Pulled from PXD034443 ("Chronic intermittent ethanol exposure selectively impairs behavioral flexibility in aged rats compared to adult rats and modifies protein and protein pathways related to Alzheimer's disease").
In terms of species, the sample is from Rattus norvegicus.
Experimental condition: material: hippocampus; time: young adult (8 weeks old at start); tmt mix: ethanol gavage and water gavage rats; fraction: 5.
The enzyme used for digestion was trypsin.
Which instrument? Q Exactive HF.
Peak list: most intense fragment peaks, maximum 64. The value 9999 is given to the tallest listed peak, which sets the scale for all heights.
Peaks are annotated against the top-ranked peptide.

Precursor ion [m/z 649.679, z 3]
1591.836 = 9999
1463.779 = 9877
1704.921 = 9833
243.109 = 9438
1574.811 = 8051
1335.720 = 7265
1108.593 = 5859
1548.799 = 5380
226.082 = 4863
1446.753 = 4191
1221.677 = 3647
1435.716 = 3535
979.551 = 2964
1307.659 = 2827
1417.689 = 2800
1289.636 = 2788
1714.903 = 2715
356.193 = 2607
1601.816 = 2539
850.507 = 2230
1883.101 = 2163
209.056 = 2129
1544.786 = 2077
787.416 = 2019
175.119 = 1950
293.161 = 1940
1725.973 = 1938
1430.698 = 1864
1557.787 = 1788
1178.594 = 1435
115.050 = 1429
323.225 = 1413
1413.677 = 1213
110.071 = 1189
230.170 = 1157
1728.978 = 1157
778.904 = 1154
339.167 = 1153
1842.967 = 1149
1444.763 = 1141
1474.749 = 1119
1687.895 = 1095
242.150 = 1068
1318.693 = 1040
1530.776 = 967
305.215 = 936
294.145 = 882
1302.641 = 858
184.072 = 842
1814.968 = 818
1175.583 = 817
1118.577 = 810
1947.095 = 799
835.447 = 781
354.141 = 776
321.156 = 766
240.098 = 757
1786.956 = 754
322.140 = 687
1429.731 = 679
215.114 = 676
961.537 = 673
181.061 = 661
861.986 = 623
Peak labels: 175.119 is y1 +R, 850.507 is y4 +NK[TMTpro]E, 979.551 is y5 +E, 1108.593 is y6 +E, 1221.677 is y7 +I, 1335.720 is y8 +N, 1463.779 is y9 +Q, 1591.836 is y10 +Q, 1704.921 is y11 +L, 243.109 is b2 +NQ, 356.193 is b3 +L, 961.537 is y5-H2O, 1318.693 is y8-NH3, 1446.753 is y9-NH3, 1574.811 is y10-NH3, 787.416 is y10-H2O²⁺, 1687.895 is y11-NH3, 1814.968 is y12-H2O, 226.082 is b2-NH3, 339.167 is b3-NH3, 215.114 is a2, 242.150 is int(QL), 305.215 is intact tag
First choice: NQLQQNIEENK[TMTpro]ER (confidence 99%)
PTMs: a TMTpro tag on K11; Elemental formula: C74[13C]7H136N24[15N]2O29; Backbone bonds with an ion: 9 of 12; Order not shown by the fragments: N1-Q2, N10-E12